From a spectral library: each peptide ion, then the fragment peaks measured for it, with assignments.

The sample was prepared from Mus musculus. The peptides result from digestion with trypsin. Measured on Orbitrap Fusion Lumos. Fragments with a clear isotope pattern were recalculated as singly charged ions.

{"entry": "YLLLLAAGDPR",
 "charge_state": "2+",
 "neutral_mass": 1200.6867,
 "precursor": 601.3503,
 "MZ": [110.071, 120.081, 129.102, 136.076, 143.118, 147.113, 157.133, 159.091, 173.128, 175.119, 178.292, 185.128, 187.071, 199.180, 200.139, 201.123, 213.086, 215.139, 227.175, 228.133, 229.118, 249.159, 272.171, 277.154, 340.259, 341.218, 390.237, 442.270, 444.218, 475.330, 488.161, 503.321, 509.908, 515.256, 523.264, 565.109, 580.283, 580.807, 586.294, 616.410, 621.257, 637.309, 645.395, 650.833, 672.419, 686.204, 687.443, 699.377, 724.218, 743.459, 759.372, 784.377, 812.461, 814.840, 841.395, 847.450, 925.544, 928.936, 1200.679, 1547.749],
 "I": [31, 155, 62, 185, 21, 48, 17, 18, 152, 60, 29, 16, 13, 29, 16, 84, 12, 10, 26, 21, 18, 226, 761, 382, 22, 30, 290, 19, 11, 21, 19, 110, 18, 117, 11, 10, 86, 17, 333, 17, 11, 12, 33, 11, 12, 12, 14, 410, 11, 30, 70, 13, 294, 12, 12, 16, 294, 12, 1000, 88],
 "ion": ["", "", "", "Y immonium", "", "", "internal LA-CO", "", "", "y1", "", "internal LA", "", "internal LL-CO", "", "", "internal DP", "", "internal LL", "", "", "a2", "y2", "b2", "internal LLL", "", "b3", "", "y4", "a4", "", "b4", "", "y5", "", "", "", "", "y6", "b5", "", "", "", "", "", "", "b6", "y7", "", "", "", "", "y8", "", "", "", "y9", "", "", ""]}
Certainty: secure, 99%

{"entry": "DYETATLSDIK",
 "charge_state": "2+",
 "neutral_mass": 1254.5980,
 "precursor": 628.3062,
 "MZ": [110.071, 120.081, 129.102, 136.076, 147.113, 175.119, 177.102, 178.291, 187.144, 200.139, 205.097, 213.086, 231.097, 233.092, 251.102, 257.113, 260.196, 261.087, 279.097, 328.150, 334.140, 371.240, 375.223, 385.171, 408.140, 419.717, 442.276, 462.255, 471.250, 491.176, 509.187, 521.177, 548.318, 562.212, 575.340, 589.280, 604.281, 605.340, 609.802, 648.337, 676.386, 679.358, 747.423, 807.414, 830.462, 848.471, 856.435, 864.437, 908.457, 909.463, 921.460, 926.473, 927.473, 959.503, 977.513, 980.499, 1024.477, 1028.543, 1050.501, 1122.568, 1219.587, 1237.598, 1469.719, 1667.761],
 "I": [18, 47, 39, 46, 64, 40, 140, 20, 66, 44, 77, 20, 21, 25, 1000, 60, 103, 21, 374, 30, 22, 46, 32, 28, 107, 20, 58, 145, 28, 46, 44, 28, 207, 32, 128, 24, 26, 97, 30, 20, 343, 113, 366, 27, 59, 786, 43, 71, 28, 160, 279, 20, 84, 174, 685, 38, 21, 478, 117, 24, 51, 199, 31, 145],
 "ion": ["", "", "y1-H2O", "Y immonium", "y1", "", "", "", "", "", "", "internal ET-H2O", "internal ET", "", "a2", "", "y2", "b2-H2O", "b2", "", "", "", "y3", "", "b3", "", "", "y4", "", "b4-H2O", "b4", "", "", "b5-H2O", "y5", "", "", "", "", "", "y6", "", "y7", "", "y8-H2O", "y8", "", "", "", "", "", "", "", "y9-H2O", "y9", "", "", "", "", "y10-H2O", "", "", "", ""]}
Certainty: secure, 99%